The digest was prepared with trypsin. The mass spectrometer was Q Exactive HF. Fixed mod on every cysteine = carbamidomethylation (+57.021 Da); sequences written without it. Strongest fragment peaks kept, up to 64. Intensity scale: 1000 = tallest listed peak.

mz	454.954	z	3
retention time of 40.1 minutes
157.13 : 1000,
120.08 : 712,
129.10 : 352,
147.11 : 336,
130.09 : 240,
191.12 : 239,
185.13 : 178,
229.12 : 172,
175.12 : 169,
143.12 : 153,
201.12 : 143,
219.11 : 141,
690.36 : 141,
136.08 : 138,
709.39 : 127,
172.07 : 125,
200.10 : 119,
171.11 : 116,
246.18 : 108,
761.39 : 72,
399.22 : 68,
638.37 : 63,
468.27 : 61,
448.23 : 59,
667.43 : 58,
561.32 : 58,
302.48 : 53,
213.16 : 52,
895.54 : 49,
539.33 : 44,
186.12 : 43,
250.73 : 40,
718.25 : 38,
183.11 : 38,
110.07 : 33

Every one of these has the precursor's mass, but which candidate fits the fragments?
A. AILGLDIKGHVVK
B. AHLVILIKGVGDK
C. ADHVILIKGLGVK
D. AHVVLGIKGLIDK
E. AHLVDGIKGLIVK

Result: A, AILGLDIKGHVVK.

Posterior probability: 0.99
Labelled peaks:
110.07: imm(H)
129.10: y1-H2O
130.09: y1-NH3
147.11: y1
157.13: a2
185.13: b2
246.18: y2
399.22: internal LGLD
539.33: y5
667.43: y6
895.54: y8